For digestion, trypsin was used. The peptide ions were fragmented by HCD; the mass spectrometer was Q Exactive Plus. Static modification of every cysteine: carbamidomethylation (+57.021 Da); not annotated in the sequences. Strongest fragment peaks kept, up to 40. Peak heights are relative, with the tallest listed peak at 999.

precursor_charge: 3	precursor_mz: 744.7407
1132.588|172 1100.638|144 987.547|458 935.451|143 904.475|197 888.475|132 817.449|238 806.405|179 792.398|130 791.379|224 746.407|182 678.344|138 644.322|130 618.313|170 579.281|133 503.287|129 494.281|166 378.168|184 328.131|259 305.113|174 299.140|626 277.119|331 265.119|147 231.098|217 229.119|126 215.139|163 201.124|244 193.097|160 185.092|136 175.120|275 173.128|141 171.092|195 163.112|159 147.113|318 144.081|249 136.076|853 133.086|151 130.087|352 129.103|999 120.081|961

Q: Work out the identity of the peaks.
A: y1 +K at 147.113, y4 +DQL at 503.287, y5 +D at 618.313, y6 +K at 746.407, y7 +A at 817.449, y9 +GL at 987.547, y9^2 at 494.281, y10 +I at 1100.638, b5 at 644.322, b7 +FL at 904.475, b9 +VE at 1132.588, y1-H2O at 129.103, y1-NH3 at 130.087, Imm-F at 120.081

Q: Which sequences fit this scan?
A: KNICQFLVEIGLAKDDQLK, 0.99

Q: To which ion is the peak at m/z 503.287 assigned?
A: The m/z 503.287 peak is y4, meaning the last 4 residues (DQLK), charge 1+.

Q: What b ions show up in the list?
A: b5, b7 and b9.

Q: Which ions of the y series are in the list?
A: y1, y4, y5, y6, y7, y9 and y10.

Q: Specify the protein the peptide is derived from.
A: Eukaryotic translation initiation factor 1 (EIF1, P41567), residues 91 to 109.